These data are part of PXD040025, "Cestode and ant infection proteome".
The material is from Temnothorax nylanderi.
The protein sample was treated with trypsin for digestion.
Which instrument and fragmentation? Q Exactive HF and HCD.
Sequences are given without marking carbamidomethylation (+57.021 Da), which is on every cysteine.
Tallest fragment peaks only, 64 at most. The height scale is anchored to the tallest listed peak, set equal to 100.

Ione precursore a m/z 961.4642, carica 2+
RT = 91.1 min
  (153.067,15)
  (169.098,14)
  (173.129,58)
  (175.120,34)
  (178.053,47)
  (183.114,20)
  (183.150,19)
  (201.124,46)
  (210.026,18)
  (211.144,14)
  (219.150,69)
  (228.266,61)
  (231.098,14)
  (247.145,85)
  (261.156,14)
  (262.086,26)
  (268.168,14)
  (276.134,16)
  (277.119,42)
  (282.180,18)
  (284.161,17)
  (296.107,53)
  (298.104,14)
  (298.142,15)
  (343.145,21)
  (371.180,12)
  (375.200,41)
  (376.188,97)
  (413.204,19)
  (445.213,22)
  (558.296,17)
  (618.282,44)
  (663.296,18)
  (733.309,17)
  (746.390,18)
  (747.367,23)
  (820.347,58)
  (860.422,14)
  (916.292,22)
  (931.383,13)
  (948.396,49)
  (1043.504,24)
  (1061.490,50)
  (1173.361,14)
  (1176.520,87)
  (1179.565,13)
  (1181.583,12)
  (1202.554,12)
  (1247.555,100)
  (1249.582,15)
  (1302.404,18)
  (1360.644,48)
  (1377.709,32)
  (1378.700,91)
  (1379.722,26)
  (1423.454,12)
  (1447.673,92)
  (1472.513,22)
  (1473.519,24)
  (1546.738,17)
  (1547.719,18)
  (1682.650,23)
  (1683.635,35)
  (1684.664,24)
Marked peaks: y11 at 1247.555, b3 at 376.188, y13 at 1447.673, y10 at 1176.520, b2 at 247.145, a2 at 219.150, y7 at 820.347, int. SL-CO at 173.129, y9 at 1061.490, y8 at 948.396, y12 at 1360.644, int. SL at 201.124, y5 at 618.282, int. FE at 277.119, y3 at 375.200, y1 at 175.120, int. SL-H2O at 183.114, b14 at 1547.719, y6 at 733.309, y14 at 1546.738, y8-NH3 at 931.383
Candidates, best first: {"VFEVSLADLQSDQDAER": "near certain"}
Formula: C81H128N22O32
Calculated monoisotopic mass: 1920.9065 Da
Precursor error: +3.8 ppm
Bonds covered: 13 of 16
From protein: Small ribosomal subunit protein eS1 (LOC112458254, A0A6J1Q5T3)
Protein positions: 66-82
Precursor neutral mass: 1920.914 Da